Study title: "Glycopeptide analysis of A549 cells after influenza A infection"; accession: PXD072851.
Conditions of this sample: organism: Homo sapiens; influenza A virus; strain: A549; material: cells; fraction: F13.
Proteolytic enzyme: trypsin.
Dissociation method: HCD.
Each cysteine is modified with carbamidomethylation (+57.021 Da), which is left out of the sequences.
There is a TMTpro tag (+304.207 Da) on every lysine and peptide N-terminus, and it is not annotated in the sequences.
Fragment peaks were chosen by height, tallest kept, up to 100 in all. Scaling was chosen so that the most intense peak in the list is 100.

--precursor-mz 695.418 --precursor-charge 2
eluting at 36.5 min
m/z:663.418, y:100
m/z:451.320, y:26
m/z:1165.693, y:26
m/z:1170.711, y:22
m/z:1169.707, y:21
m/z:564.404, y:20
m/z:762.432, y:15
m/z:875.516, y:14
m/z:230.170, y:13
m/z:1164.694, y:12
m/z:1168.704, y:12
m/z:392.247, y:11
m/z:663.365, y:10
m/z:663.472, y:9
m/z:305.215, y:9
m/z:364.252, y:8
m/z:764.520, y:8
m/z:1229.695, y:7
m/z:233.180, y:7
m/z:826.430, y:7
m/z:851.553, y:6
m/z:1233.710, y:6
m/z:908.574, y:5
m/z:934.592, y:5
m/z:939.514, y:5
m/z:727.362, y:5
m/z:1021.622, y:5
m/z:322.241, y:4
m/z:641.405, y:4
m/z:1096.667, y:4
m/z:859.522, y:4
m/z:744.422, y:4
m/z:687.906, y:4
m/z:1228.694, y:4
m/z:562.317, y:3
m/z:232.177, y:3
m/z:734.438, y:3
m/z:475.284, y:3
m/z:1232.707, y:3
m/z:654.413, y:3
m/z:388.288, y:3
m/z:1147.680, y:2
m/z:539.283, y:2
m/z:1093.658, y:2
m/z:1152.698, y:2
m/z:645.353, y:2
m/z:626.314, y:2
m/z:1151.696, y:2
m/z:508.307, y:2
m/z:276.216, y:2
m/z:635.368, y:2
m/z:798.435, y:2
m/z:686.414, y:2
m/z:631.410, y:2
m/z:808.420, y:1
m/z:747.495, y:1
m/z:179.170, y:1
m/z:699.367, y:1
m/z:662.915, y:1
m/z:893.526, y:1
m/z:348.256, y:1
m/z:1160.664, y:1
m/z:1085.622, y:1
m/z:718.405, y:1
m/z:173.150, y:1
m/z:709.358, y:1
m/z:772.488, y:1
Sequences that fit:
  SM[Oxidation]STVLK [toss-up]
  SM[Oxidation]STVIK [toss-up]
Leucine and isoleucine cannot be told apart here.
Peaks accounted for under the best match: 451.320 y1, 564.404 y2, 663.472 y3, 764.520 y4, 851.553 y5, 392.247 b1, 539.283 b2, 626.314 b3, 727.362 b4, 826.430 b5, 939.514 b6, 747.495 y4-NH3, 934.592 y6-CH4SO, 475.284 b2-CH4SO, 562.317 b3-CH4SO, 663.365 b4-CH4SO, 709.358 b4-H2O, 762.432 b5-CH4SO, 808.420 b5-H2O, 875.516 b6-CH4SO, 364.252 a1, 699.367 a4, 798.435 a5, 663.418 p-CH4SO^2+, 686.414 p-H2O^2+, 305.215 tag ion